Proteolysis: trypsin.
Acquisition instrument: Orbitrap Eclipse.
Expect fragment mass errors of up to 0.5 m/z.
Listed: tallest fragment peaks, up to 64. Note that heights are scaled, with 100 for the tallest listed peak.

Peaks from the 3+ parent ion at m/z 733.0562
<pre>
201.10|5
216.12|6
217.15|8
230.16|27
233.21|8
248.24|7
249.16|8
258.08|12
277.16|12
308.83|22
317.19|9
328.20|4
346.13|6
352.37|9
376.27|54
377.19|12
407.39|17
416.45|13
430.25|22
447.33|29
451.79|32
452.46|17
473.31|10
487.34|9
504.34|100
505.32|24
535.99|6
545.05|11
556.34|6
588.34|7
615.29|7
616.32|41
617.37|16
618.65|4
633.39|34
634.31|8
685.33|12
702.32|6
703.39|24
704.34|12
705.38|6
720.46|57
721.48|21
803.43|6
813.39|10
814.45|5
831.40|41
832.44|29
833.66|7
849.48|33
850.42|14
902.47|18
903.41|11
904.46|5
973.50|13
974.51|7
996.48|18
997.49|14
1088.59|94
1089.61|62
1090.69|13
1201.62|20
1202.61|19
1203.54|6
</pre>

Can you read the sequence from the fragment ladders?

The 3+ precursor at m/z 733.0562 corresponds to a neutral mass of 2196.147 Da.

y ions: C-terminus first, starting mass water plus a proton (19.018):
y1 376.27: +357.25 = K(+229.16)
y2 447.33: +71.06 = A
y3 504.34: +57.01 = G
y4 633.39: +129.05 = E
y5 720.46: +87.07 = S
y6 849.48: +129.02 = E
y7 996.48: +147.00 = F
Delta (MH+ - last y): 1200.67 = a gap (residues unknown)

The b series is read from the N-terminus and starts from a proton (1.007):
b1 317.19: +316.18 = S with the terminal +229.16
b2 430.25: +113.06 = L/I
b3 616.32: +186.07 = W
b4 703.39: +87.07 = S
b5 831.40: +128.01 = Q
b6 902.47: +71.07 = A
b7 973.50: +71.03 = A
b8 1088.59: +115.09 = D
b9 1201.62: +113.03 = L/I

It matches [+229.1629]-SLWSQAADLFESEGAK[+229.1629], which is 2196.147 Da by calculation. Note that the steps do not separate L from I.

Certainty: near certain
Peak annotations:
317.19 b1
376.27 y1
377.19 y1 isotope
430.25 b2
447.33 y2
451.79 b6 2+
487.34 y3-NH3 or b7 2+
504.34 y3
505.32 y3 isotope
535.99 b8-H2O 2+
545.05 b8 2+
588.34 a3
615.29 y4-H2O
616.32 b3
617.37 b3 isotope
633.39 y4
634.31 y4 isotope
685.33 b4-H2O
702.32 y5-H2O
703.39 b4
704.34 b4 isotope
720.46 y5
721.48 y5 isotope
803.43 a5
813.39 b5-H2O
831.40 b5
849.48 y6
850.42 y6 isotope
902.47 b6
903.41 b6 isotope
973.50 b7
974.51 b7 isotope
996.48 y7
997.49 y7 isotope
1088.59 b8
1089.61 b8 isotope
1201.62 b9
1202.61 b9 isotope